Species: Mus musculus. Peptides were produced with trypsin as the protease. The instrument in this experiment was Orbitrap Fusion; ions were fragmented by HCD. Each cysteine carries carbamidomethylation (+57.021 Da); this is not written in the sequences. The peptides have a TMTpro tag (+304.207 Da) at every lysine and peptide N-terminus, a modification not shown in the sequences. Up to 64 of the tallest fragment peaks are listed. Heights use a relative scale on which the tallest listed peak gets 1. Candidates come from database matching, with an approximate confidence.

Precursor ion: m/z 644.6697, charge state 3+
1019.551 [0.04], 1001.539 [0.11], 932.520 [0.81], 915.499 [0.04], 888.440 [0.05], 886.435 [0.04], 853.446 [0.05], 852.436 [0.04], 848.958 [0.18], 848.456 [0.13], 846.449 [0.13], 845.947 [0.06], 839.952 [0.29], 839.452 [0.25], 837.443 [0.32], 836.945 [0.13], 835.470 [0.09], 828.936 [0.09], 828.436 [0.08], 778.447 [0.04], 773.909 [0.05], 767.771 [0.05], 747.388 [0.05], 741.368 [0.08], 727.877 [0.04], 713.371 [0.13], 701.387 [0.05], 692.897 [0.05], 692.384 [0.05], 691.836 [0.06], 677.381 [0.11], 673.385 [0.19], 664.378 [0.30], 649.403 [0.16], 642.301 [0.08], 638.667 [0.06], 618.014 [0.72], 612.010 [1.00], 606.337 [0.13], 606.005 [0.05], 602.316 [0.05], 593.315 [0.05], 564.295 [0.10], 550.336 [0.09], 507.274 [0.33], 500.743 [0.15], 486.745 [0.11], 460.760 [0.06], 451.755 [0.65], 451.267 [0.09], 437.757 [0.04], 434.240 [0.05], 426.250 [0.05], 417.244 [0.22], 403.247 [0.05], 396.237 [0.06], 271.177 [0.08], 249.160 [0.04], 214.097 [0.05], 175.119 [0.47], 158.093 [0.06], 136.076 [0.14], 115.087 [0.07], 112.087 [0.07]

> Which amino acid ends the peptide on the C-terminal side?
Arginine (R).

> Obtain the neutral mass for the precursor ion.
It is 1930.987 Da, since (m/z − 1.00728) × 3 gives that value.

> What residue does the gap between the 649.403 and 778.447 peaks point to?
The gap equals 129.044 and corresponds to glutamate (E), which has a residue mass of 129.043.

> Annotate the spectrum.
175.119 y1, 451.267 y3, 550.336 y4, 649.403 y5, 778.447 y6, 835.470 y7, 932.520 y8, 713.371 y12^2, 507.274 b2, 564.295 b3, 677.381 b4, 417.244 b5^2, 500.743 b6^2, 642.301 b9^2, 691.836 b10^2, 741.368 b11^2, 158.093 y1-NH3, 271.177 y2-NH3, 434.240 y3-NH3, 915.499 y8-NH3, 1001.539 y9-H3PO4, 664.378 y12-H3PO4^2, 451.755 b6-H3PO4^2, 593.315 b9-H3PO4^2, 692.384 b11-H3PO4^2, 773.909 b12-H3PO4^2, 612.010 parent-H3PO4^3, 638.667 parent-H2O^3, 112.087 immonium R-NH3, 136.076 immonium Y

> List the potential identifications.
SDGLRS[Phospho]PGEVVYLR
Est. probability: 99%

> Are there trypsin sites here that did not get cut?
The enzyme failed to cut after R5, giving a count of 1.

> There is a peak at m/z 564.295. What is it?
You are looking at b3 at m/z 564.295, which corresponds to the first 3 residues (SDG), charge 1+.